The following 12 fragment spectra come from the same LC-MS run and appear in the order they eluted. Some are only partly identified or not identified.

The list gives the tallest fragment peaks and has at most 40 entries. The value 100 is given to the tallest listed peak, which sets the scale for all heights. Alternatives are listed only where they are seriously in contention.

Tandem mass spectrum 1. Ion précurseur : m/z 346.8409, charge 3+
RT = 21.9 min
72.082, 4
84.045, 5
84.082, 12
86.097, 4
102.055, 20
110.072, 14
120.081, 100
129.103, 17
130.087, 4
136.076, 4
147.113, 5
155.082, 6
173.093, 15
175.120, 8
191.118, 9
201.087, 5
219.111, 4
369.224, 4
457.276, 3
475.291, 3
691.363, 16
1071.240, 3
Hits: no confident match

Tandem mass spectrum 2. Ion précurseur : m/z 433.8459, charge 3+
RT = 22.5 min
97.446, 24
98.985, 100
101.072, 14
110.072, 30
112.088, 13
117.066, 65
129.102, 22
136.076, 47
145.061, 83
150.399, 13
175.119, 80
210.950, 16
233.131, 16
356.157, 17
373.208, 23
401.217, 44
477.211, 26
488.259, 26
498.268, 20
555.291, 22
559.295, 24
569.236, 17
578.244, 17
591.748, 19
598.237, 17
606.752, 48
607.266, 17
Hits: unidentified

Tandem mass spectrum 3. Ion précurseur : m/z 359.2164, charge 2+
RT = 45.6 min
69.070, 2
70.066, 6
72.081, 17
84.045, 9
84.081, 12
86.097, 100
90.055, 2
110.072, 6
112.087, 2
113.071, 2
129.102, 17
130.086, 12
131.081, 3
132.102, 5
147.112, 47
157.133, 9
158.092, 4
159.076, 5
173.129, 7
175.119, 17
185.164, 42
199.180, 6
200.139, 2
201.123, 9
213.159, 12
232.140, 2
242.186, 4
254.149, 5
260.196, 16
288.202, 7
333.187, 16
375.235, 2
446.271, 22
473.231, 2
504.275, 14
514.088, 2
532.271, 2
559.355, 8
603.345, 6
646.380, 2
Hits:
  ASLLTGR | 0.95
Matched intensity: 40%
Fragment annotation:
| m/z | ion |
|---|---|
| 86.097 | immonium L/I |
| 112.087 | immonium R-NH3 |
| 131.081 | a2 |
| 158.092 | y1-NH3 |
| 159.076 | b2 |
| 175.119 | y1 |
| 232.140 | y2 |
| 254.149 | b3-H2O |
| 333.187 | y3 |
| 446.271 | y4 |
| 559.355 | y5 |
| 646.380 | y6 |

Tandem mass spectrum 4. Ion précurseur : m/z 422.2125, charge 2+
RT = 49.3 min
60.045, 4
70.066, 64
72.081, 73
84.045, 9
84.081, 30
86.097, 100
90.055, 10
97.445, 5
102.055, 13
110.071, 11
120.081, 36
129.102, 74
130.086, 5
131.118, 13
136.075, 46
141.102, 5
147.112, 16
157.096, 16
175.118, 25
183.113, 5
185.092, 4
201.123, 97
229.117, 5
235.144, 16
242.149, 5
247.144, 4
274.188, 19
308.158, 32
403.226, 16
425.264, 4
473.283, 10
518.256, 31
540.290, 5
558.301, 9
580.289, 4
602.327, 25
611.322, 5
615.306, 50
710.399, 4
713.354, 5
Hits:
  DLPDEVR | 0.80
  none of these | 0.20
Fragment annotation:
| m/z | ion |
|---|---|
| 70.066 | immonium P |
| 72.081 | immonium V |
| 84.045 | immonium E-H2O |
| 86.097 | immonium L/I |
| 102.055 | immonium E |
| 175.118 | y1 |
| 201.123 | a2 |
| 229.117 | b2 |
| 274.188 | y2 |
| 308.158 | y5++ |
| 403.226 | y3 |
| 518.256 | y4 |
| 615.306 | y5 |

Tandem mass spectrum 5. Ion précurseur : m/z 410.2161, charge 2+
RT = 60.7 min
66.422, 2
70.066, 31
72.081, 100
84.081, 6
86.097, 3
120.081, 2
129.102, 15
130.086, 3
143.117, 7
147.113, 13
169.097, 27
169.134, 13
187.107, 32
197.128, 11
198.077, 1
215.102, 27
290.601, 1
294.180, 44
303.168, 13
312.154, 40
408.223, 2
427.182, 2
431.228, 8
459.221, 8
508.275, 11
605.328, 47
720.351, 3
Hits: unidentified

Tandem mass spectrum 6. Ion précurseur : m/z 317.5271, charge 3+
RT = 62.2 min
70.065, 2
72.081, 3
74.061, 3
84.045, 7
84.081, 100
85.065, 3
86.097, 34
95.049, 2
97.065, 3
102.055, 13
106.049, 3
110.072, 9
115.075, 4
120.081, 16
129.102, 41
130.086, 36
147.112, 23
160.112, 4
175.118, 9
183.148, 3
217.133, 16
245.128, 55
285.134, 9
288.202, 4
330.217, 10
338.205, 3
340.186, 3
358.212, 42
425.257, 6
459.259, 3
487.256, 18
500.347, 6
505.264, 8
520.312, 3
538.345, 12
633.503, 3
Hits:
  KFHLHLR | 0.90
Matched intensity: 37%
Fragment annotation:
| m/z | ion |
|---|---|
| 84.081 | immonium K-NH3 |
| 86.097 | immonium L/I |
| 110.072 | immonium H |
| 120.081 | immonium F |
| 175.118 | y1 |
| 288.202 | y2 |
| 338.205 | y5++ |
| 425.257 | y3 |
| 538.345 | y4 |

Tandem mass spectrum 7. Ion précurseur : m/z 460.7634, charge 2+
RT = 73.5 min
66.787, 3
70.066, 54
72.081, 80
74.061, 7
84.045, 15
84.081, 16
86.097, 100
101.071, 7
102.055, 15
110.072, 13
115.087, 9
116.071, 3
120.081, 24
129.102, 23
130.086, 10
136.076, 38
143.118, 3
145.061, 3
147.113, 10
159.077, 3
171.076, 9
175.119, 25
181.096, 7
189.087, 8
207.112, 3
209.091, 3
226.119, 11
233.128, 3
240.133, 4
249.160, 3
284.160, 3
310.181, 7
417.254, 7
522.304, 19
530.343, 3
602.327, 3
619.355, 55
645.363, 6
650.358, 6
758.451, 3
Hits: unassigned

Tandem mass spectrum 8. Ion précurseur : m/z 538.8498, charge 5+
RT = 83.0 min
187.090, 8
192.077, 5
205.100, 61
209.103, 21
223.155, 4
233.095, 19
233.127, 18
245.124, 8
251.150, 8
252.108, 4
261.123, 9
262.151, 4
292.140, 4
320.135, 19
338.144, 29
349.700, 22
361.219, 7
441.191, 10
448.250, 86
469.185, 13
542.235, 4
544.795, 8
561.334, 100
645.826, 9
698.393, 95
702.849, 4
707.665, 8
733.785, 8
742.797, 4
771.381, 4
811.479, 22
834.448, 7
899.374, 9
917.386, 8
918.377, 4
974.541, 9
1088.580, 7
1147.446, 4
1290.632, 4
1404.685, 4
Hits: unknown
A peptide near this m/z would explain some peaks: TMEAHPYSTMHNSNNYLHLSVSR (5+, m/z 538.65): b2 233.095, y2 262.151, y3 361.219, y4 448.250, y5 561.334, y6 698.393, y7 811.479, b8 917.386, y8 974.541, y9 1088.580

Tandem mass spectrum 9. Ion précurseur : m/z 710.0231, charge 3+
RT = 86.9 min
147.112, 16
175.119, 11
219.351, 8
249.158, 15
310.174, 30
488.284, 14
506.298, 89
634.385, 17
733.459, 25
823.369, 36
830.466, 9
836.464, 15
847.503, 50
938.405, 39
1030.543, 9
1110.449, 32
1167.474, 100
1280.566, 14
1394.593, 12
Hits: unknown

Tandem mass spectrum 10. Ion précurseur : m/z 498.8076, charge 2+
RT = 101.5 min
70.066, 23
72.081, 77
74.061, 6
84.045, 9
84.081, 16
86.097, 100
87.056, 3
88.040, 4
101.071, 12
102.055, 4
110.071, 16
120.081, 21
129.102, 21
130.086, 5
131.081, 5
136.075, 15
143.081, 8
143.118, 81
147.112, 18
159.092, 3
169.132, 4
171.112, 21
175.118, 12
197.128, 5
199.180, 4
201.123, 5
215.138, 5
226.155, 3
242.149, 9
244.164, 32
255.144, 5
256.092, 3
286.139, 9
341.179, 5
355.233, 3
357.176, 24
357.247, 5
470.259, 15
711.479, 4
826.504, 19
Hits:
  AVDLQILPK | 0.75
  none of these | 0.25
Fragment annotation:
| m/z | ion |
|---|---|
| 70.066 | immonium P |
| 72.081 | immonium V |
| 84.045 | immonium Q-NH3 |
| 84.081 | immonium K-NH3 |
| 86.097 | immonium L/I |
| 88.040 | immonium D |
| 101.071 | immonium Q |
| 129.102 | y1-H2O |
| 130.086 | y1-NH3 |
| 143.118 | a2 |
| 147.112 | y1 |
| 171.112 | b2 |
| 226.155 | y2-H2O |
| 242.149 | int(LQ) |
| 244.164 | y2 |
| 286.139 | b3 |
| 355.233 | int(LQI) |
| 357.176 | int(DLQ) |
| 357.247 | y3 |
| 470.259 | int(DLQI) |
| 711.479 | y6 |
| 826.504 | y7 |

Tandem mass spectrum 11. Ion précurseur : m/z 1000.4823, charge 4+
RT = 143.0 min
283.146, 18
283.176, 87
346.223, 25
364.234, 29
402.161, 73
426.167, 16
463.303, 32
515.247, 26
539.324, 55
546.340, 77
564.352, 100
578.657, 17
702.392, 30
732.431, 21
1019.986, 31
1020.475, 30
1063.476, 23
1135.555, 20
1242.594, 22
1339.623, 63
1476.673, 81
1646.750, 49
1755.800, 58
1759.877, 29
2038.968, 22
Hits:
  HLIVTPAGC(+57.02)GEQNM(+15.99)IGM(+15.99)TPTVIAVHYLDQTEQWEK | 0.90
Matched intensity: 51%
Fragment annotation:
| m/z | ion |
|---|---|
| 346.223 | b3-H2O |
| 364.234 | b3 |
| 463.303 | b4 |
| 546.340 | b5-H2O |
| 564.352 | b5 |
| 732.431 | b7 |
| 1020.475 | b19++ |
| 1063.476 | y8 |
| 1135.555 | b11 |
| 1339.623 | y10 |
| 1476.673 | y11 |
| 1759.877 | y14 |

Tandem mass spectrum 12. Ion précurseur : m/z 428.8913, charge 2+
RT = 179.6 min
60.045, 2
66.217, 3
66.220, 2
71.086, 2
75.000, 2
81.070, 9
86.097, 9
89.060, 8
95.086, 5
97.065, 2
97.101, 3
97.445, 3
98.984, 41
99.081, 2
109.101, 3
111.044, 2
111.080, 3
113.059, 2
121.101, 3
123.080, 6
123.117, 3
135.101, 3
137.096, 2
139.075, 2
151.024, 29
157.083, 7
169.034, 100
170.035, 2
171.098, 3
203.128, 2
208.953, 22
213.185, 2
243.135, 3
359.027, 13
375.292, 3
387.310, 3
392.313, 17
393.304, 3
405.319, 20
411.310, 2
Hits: no reliable match

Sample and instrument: Peptides were generated by digestion with trypsin. Instrument of acquisition: Q Exactive Plus.